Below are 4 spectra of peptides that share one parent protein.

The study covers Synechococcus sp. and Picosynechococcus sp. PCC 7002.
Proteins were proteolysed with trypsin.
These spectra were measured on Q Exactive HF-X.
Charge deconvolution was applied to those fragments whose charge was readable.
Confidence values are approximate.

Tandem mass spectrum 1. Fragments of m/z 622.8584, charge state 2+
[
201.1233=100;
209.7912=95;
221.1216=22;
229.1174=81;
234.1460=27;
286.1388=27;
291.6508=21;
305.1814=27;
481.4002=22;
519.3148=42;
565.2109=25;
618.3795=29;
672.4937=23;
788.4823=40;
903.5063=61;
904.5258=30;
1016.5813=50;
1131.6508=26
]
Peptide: IDLDGLVTIASK
Assignment confidence: almost certain
Annotated peaks: 201.12 [a2], 229.12 [b2], 234.15 [y2], 286.14 [internal LDG], 305.18 [y3], 519.31 [y5], 618.38 [y6], 788.48 [y8], 903.51 [y9], 1016.58 [y10]

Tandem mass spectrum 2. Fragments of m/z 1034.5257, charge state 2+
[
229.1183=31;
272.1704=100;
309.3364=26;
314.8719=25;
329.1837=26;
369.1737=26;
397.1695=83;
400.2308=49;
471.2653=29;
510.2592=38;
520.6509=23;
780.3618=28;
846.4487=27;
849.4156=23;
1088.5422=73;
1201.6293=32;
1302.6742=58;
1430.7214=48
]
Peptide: (-17.03)-QVADLQQTLNQDFLAQPR
Assignment confidence: almost certain
Annotated peaks: 229.12 [internal DL], 272.17 [y2], 369.17 [a4], 397.17 [b4], 400.23 [y3], 471.27 [y4], 510.26 [b5], 846.45 [y7], 849.42 [b8-H2O], 1088.54 [y9], 1201.63 [y10], 1302.67 [y11], 1430.72 [y12]

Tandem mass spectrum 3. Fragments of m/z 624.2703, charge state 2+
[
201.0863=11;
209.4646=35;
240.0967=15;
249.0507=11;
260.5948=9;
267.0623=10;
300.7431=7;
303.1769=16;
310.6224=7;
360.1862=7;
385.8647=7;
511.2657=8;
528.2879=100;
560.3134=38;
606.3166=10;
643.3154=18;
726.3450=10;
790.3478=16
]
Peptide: EAEQM(+15.99)DPQQR
Assignment confidence: almost certain
Annotated peaks: 201.09 [b2], 303.18 [y2], 511.27 [y4-NH3], 528.29 [y4], 643.32 [y5], 790.35 [y6]

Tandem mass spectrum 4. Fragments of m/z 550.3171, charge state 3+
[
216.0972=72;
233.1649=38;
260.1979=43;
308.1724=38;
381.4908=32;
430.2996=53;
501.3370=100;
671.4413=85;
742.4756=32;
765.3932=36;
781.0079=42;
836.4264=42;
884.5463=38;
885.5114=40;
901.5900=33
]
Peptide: TNIGHLEAAAGIAGLIK
Assignment confidence: almost certain
Annotated peaks: 216.10 [b2], 260.20 [y2], 308.17 [internal IGH], 430.30 [y4], 501.34 [y5], 671.44 [y7], 742.48 [y8], 765.39 [b7], 836.43 [b8], 884.55 [y10]

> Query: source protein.
Polyketide synthase (SYNPCC7002_A1173, A0ACD6B8F3, Picosynechococcus sp.).